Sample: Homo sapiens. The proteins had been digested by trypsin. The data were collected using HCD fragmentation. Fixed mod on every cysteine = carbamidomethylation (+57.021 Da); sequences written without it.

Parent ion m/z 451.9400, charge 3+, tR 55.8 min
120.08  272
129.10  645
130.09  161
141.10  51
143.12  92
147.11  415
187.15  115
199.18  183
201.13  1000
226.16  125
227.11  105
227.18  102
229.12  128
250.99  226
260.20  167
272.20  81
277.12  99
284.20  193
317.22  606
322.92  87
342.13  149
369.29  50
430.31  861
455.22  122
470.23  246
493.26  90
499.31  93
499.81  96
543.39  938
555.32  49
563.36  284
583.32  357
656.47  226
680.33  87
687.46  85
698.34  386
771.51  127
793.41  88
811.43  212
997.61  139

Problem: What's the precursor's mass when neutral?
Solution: M = (m/z − 1.00728) × 3 = 1352.798 Da.

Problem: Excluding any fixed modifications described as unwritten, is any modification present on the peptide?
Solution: Yes. On the peptide: deamidation on N6.

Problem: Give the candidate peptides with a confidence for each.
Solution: DIKPEN[Deamidated]LLLGLK 0.99

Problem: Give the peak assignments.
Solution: 147.11 is y1 +K; 260.20 is y2 +L; 317.22 is y3 +G; 430.31 is y4 +L; 543.39 is y5 +L; 272.20 is y5 2+; 656.47 is y6 +L; 771.51 is y7 +N[Deamidated]; 997.61 is y9 +PE; 499.31 is y9 2+; 563.36 is y10 2+ +K; 229.12 is b2 +DI; 583.32 is b5 +KPE; 698.34 is b6 +N[Deamidated]; 811.43 is b7 +L; 129.10 is y1-H2O; 130.09 is y1-NH3; 680.33 is b6-H2O; 793.41 is b7-H2O; 201.13 is a2; 555.32 is a5; 199.18 is internal LL-CO; 226.16 is internal KP; 227.11 is internal PE; 227.18 is internal LL; 284.20 is internal LLG; 342.13 is internal PEN[Deamidated]; 455.22 is internal PEN[Deamidated]L; 470.23 is internal KPEN[Deamidated]; 499.81 is y9 2+ isotope

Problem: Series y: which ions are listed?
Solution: y1, y2, y3, y4, y5, y6, y7, y9 and y10.